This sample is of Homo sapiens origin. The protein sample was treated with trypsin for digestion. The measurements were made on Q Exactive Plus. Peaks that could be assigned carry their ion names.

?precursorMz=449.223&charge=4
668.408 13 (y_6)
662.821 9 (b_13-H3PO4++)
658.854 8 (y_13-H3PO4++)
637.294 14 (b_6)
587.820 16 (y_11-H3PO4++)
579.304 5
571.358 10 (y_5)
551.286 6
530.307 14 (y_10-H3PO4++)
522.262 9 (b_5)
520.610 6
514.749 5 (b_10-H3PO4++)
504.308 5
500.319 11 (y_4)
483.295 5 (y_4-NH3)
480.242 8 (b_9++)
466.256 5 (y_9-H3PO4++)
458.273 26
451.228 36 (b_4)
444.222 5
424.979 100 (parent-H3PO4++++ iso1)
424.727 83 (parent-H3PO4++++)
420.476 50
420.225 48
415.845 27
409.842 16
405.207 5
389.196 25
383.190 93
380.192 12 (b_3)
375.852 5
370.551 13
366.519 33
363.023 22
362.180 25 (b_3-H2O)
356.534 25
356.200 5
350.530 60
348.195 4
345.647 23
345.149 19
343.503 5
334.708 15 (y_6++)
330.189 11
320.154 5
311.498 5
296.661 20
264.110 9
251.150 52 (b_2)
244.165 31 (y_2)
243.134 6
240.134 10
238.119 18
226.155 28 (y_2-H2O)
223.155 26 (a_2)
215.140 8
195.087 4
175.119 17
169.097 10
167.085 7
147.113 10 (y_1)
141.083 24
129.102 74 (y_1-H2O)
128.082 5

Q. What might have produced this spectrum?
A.
  HLEAADKGHS(ph)PAQKPK (confidence 99%)

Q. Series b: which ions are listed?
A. b2, b3, b4, b5, b6 and b9.

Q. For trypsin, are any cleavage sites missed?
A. Missed after K7; count 1.

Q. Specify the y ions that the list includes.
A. y1, y2, y4, y5 and y6.

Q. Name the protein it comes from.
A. Zinc finger protein 638 (ZNF638, Q14966), residues 596 to 611.